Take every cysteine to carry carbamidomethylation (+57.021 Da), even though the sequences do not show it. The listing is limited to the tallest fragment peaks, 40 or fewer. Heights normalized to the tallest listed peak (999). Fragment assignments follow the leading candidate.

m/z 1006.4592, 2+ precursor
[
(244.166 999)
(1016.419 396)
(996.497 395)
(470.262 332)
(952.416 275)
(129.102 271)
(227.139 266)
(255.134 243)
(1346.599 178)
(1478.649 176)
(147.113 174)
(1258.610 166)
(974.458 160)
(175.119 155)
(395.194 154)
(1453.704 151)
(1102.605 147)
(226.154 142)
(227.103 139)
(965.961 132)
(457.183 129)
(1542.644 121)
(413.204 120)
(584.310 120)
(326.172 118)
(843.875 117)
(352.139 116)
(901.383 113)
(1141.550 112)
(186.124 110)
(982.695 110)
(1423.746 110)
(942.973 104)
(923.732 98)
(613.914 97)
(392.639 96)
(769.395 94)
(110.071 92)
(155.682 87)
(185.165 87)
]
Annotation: {"244.166": "y2+", "1016.419": "b9+", "996.497": "y9+", "470.262": "y4+", "952.416": "b9-CH4SO+", "129.102": "y1-H2O+", "227.139": "a2+", "255.134": "b2+", "1478.649": "b14-CH4SO+", "147.113": "y1+", "1258.610": "y11+", "974.458": "p-CH4SO++", "395.194": "b4-H2O+", "226.154": "y2-H2O+", "227.103": "internal PE", "457.183": "internal GHFD", "1542.644": "b14+", "413.204": "b4+", "584.310": "y5+", "326.172": "b3+", "843.875": "y15++", "901.383": "b8+", "110.071": "imm. H"}
Peptide call: [+26.0157]-DLASM[+15.9949]GHFDPESVNPEPK, probability 80%; else [+26.0157]-DLASMGH[+15.9949]FDPESVNPEPK, probability 5%

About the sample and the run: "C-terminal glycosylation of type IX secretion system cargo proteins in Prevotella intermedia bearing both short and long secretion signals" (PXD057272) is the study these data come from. The analysed material came from Prevotella intermedia ATCC 25611 = DSM 20706. Recorded for this sample: strain: ATCC 25611; medium: brain-heart infusion and tryptic soy broth with hemin, vitamin K and cysteine; time: 24 h growth. Enzymatic digestion was performed using trypsin. Run on Orbitrap Fusion Lumos.